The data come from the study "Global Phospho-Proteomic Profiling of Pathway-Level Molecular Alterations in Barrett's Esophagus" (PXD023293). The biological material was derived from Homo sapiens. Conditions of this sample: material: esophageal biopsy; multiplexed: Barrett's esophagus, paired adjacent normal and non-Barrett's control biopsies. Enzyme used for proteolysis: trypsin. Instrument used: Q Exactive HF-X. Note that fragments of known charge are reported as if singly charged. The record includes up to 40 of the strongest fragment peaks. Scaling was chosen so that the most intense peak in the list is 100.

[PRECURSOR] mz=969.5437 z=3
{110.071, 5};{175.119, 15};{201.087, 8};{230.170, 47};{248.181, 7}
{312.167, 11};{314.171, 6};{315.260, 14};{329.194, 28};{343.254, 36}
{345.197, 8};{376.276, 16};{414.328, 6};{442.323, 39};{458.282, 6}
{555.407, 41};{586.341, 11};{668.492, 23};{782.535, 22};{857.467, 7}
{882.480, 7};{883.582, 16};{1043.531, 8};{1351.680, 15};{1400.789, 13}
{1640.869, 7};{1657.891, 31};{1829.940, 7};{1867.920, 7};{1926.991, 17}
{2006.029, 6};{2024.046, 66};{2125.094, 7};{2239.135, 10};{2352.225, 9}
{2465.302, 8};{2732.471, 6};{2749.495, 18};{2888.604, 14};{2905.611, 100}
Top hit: (+229.16)-LVLINTPPGDQEK(+229.16)GEMGLGAVPGR (confidence 0.99)
Modified residues: a TMT 6/10/11-plex tag on the N-terminus and a TMT 6/10/11-plex tag on K13; Error: -0.3 ppm; Share of listed intensity explained: 68%; Backbone bonds with an ion: 14 of 23; Source protein: Putative hydroxypyruvate isomerase (HYI, Q5T013); Residues: 59-82; Protein's organism: Homo sapiens; Measured neutral mass: 2905.609 Da
What each peak is: y_1 175.119; intact tag 230.170; y_3-NH3 312.167; a_1 315.260; y_3 329.194; b_1 343.254; a_2 414.328; b_2 442.323; b_3 555.407; b_4 668.492; b_5 782.535; y_9 857.467; b_6 883.582; y_11 1043.531; y_12 1400.789; y_14-NH3 1640.869; y_14 1657.891; y_16 1829.940; y_17 1926.991; y_18-H2O 2006.029; y_18 2024.046; y_19 2125.094; y_20 2239.135; y_21 2352.225; y_22 2465.302